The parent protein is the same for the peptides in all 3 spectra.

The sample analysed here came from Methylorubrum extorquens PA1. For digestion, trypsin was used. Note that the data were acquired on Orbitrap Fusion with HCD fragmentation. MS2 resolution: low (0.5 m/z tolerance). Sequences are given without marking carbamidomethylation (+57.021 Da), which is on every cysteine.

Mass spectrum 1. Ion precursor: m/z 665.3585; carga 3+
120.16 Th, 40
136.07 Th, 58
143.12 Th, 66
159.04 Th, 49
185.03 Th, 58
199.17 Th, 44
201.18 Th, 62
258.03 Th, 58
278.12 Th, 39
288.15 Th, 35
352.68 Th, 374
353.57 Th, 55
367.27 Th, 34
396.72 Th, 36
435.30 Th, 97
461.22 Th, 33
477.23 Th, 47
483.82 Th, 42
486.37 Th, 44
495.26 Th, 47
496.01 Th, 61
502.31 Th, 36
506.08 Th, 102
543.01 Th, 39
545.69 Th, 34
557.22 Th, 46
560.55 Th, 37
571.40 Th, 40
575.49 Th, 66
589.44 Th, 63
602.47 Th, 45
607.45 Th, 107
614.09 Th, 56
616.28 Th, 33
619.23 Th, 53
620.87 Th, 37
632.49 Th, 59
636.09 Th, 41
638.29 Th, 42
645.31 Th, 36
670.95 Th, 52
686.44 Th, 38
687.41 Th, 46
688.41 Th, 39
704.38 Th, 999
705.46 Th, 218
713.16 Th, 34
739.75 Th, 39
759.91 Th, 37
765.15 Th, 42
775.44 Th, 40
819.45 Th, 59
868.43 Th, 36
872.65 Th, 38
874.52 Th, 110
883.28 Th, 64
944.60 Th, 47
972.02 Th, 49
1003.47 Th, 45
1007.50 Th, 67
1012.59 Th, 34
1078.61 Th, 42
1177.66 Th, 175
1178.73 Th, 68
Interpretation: LSEKDFVTSLGIPTAPYR (confident, 99%)
Fragment ions: 435.30 = y3, 607.45 = y5, 704.38 = y6, 352.68 = y6^2, 874.52 = y8, 201.18 = b2, 819.45 = b7, 1007.50 = b9, 1177.66 = b11, 686.44 = y6-H2O, 687.41 = y6-NH3, 120.16 = immonium F, 136.07 = immonium Y, 705.46 = y6 isotope, 1178.73 = b11 isotope

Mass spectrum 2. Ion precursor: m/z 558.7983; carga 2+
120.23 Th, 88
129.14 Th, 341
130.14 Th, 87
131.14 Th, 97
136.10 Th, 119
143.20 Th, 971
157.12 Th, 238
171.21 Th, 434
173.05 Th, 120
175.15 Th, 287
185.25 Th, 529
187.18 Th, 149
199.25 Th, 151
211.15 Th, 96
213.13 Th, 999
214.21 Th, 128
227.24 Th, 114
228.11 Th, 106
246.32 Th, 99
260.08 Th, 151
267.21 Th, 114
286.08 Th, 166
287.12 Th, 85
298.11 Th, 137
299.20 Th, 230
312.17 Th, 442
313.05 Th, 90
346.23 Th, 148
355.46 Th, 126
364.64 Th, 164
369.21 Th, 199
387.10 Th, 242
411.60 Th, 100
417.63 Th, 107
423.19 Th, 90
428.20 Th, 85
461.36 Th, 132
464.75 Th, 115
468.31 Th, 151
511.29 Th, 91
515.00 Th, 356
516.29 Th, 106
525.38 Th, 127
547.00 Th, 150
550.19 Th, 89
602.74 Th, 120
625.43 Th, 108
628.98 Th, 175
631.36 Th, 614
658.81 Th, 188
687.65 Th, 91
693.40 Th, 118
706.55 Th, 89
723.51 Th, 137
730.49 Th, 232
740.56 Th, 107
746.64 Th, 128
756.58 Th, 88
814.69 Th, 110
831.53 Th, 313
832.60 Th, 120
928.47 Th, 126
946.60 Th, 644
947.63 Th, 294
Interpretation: AVDTVEDLVR (confident, 99%)
Fragment ions: 175.15 = y1, 631.36 = y5, 831.53 = y7, 946.60 = y8, 171.21 = b2, 286.08 = b3, 157.12 = y1-H2O, 369.21 = b4-H2O, 468.31 = b5-H2O, 143.20 = a2, 387.10 = b4 or y3, 730.49 = y6 or b7, 832.60 = y7 isotope, 947.63 = y8 isotope

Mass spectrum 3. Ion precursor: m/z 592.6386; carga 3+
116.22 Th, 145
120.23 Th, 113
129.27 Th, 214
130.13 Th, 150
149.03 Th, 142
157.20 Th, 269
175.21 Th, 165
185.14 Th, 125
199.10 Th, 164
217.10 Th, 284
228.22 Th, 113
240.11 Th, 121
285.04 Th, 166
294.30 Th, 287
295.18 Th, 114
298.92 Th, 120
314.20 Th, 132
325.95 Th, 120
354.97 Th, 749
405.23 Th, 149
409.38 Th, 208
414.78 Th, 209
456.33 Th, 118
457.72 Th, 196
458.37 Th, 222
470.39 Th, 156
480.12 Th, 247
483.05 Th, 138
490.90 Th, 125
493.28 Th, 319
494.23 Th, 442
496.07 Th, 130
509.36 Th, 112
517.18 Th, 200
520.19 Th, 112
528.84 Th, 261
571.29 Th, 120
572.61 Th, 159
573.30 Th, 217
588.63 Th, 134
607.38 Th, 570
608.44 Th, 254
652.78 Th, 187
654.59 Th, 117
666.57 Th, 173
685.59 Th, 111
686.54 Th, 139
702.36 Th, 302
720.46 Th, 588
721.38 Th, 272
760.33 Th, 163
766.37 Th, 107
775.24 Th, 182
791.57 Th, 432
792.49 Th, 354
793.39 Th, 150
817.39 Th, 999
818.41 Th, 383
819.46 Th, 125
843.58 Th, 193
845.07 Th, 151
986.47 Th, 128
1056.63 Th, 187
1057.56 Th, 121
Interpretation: MIREGDDPAALLAEFK (confident, 99%)
Fragment ions: 494.23 = y4, 607.38 = y5, 720.46 = y6, 791.57 = y7, 766.37 = y14^2, 702.36 = b6, 817.39 = b7, 409.38 = b7^2, 457.72 = b8^2, 493.28 = b9^2, 405.23 = y3-H2O, 217.10 = a2, 294.30 = y2 or b5^2, 528.84 = b10^2 or y10-H2O^2, 1056.63 = b10 or y10-H2O, 120.23 = immonium F, 608.44 = y5 isotope, 721.38 = y6 isotope, 818.41 = b7 isotope

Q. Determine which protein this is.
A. N5-carboxyaminoimidazole ribonucleotide synthase (purK, A0AAX3WKE8).

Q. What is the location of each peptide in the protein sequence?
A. LSEKDFVTSLGIPTAPYR (113-130), AVDTVEDLVR (131-140), MIREGDDPAALLAEFK (165-180).

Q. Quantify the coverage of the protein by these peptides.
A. Coverage by residue: 44 of 370 (12%).